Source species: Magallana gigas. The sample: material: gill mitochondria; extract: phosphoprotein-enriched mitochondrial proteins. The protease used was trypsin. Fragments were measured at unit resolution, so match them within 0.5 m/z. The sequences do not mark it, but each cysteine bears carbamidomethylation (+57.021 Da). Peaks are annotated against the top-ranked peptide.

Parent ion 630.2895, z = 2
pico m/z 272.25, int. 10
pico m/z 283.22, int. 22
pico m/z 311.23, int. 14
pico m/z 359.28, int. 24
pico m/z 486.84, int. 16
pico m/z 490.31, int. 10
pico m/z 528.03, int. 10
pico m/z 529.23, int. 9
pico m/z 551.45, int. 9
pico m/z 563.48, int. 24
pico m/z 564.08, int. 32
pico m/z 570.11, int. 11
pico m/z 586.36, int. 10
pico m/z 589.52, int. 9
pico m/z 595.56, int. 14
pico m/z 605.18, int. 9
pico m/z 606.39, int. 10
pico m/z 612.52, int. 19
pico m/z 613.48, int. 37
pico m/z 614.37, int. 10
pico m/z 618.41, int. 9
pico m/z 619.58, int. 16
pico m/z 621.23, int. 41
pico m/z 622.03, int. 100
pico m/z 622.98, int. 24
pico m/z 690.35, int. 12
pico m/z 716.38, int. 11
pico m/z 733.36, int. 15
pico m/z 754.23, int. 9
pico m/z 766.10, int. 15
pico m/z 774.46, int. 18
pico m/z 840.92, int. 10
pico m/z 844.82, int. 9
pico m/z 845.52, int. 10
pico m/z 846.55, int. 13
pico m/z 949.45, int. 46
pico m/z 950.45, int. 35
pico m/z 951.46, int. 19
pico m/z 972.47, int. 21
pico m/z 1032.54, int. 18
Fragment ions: y2 (272.25); y3 (359.28); y4 (490.31); y6 (690.35); y9 (949.45); b2 (311.23); b5 (570.11); y5-NH3 (586.36); a2 (283.22); parent-H2O++ (621.23); y9 isotope (950.45)
Plausible peptides:
- YFSGDSLMSPR | very high, 99%
Chemical formula: C55H82N14O18S; Bonds covered: 5 of 10; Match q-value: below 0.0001; Source protein: Ankyrin-2 (CGI_10019530, K1Q086); Protein positions: 1026-1036; Species: Magallana gigas; Residues the ladder does not order: Y1-F2, S3-D5, S6-L7, P10-R11